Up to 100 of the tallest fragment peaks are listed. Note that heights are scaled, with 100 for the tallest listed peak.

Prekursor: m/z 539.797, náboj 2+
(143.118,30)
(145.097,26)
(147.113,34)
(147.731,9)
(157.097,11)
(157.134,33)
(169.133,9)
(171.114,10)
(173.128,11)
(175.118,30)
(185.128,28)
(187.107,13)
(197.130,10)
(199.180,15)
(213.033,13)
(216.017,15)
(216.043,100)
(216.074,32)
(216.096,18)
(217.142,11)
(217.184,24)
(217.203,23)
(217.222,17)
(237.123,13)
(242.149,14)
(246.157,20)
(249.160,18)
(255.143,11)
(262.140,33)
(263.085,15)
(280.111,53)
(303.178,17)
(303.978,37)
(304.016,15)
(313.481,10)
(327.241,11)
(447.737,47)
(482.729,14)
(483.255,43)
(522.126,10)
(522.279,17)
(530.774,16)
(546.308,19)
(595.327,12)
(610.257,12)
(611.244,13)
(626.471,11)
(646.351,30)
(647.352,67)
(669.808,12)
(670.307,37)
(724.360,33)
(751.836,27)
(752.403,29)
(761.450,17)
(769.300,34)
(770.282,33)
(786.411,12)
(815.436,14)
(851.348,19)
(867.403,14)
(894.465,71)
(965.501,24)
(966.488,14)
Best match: LAGIEERYK
Certainty: 0.98
Mods: none | Elemental formula: C48H79N13O15 | Backbone bonds with an ion: 5 of 8 | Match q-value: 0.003 | Protein: Spectrin beta chain (SPTBN1, A0A3Q1MXU7) | Organism: Bos taurus | Observed mass: 1077.579 Da | Residues whose order the peaks leave open: E5-Y8
Annotated peaks: 147.113 y1+ | 157.134 a2+ | 185.128 b2+ | 242.149 b3+ | 447.737 y7++ | 483.255 y8++ | 724.360 y5+ | 894.465 y7+ | 965.501 y8+

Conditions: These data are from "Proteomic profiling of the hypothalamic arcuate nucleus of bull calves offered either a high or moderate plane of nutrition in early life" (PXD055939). Species of origin: Bos taurus. Sample details: material: hypothalamic arcuate nucleus. The proteins had been digested by trypsin. Measured on Q Exactive HF (HCD).